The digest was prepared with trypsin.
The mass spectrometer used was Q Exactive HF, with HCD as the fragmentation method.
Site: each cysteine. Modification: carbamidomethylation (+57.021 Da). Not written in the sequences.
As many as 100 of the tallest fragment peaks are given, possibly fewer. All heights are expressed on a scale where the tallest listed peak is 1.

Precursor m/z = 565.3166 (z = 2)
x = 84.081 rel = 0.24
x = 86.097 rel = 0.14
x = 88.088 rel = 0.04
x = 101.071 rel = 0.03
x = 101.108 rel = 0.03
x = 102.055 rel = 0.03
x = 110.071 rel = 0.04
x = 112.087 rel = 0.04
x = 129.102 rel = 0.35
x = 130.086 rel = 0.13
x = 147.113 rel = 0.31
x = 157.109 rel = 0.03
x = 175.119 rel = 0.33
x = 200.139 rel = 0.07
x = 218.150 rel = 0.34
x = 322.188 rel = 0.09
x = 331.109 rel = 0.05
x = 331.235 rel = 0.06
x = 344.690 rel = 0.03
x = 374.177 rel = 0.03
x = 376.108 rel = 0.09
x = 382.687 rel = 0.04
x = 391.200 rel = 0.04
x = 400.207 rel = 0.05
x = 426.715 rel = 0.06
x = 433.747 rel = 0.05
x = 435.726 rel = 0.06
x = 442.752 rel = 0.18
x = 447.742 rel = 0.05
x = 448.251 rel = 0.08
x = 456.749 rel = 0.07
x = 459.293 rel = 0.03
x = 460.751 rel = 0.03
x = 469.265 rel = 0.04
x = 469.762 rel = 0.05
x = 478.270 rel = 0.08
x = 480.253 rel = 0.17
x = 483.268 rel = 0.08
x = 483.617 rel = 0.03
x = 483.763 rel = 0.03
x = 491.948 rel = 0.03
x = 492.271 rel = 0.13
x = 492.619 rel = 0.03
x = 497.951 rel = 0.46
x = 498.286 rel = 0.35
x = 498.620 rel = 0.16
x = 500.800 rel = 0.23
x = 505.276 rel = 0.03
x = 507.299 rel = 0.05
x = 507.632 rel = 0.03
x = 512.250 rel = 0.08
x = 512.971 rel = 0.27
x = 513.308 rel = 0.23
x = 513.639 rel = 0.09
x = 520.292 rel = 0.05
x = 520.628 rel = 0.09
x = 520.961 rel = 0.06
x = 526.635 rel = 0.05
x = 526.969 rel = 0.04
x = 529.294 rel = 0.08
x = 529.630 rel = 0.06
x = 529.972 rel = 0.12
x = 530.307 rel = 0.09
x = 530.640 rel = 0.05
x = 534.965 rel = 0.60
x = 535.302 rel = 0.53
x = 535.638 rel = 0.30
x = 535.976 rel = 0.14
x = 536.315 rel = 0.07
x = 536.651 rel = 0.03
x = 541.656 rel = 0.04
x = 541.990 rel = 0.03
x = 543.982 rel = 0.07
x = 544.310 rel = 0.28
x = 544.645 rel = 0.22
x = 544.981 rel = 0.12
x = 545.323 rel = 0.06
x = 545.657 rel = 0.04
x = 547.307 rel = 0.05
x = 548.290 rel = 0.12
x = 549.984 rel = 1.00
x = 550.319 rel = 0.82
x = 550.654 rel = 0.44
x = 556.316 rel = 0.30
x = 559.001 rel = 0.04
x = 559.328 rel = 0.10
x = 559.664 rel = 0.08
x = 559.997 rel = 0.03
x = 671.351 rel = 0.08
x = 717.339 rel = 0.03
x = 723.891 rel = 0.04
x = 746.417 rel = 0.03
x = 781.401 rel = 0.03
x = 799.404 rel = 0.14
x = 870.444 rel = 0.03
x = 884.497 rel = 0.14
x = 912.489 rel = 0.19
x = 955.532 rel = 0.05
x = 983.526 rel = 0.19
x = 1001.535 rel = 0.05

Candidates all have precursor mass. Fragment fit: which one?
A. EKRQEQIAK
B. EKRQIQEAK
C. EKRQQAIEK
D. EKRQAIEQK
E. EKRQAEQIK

Option A.

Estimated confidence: 90%
Ions assigned: y1 at 147.11 | y2 at 218.15 | y3 at 331.24 | y4 at 459.29 | y8++ at 500.80 | b5 at 671.35 | b6 at 799.40 | b6++ at 400.21 | b7 at 912.49 | b7++ at 456.75 | b8 at 983.53 | b8++ at 492.27 | y1-H2O at 129.10 | y1-NH3 at 130.09 | y2-H2O at 200.14 | b6-H2O at 781.40 | b6-H2O++ at 391.20 | b7-H2O++ at 447.74 | a1 at 102.06 | a7 at 884.50 | a8 at 955.53 | precursor-H2O++ at 556.32 | imm(K-NH3) at 84.08 | imm(L/I) at 86.10 | imm(Q) at 101.07 | imm(K) at 101.11 | imm(R-NH3) at 112.09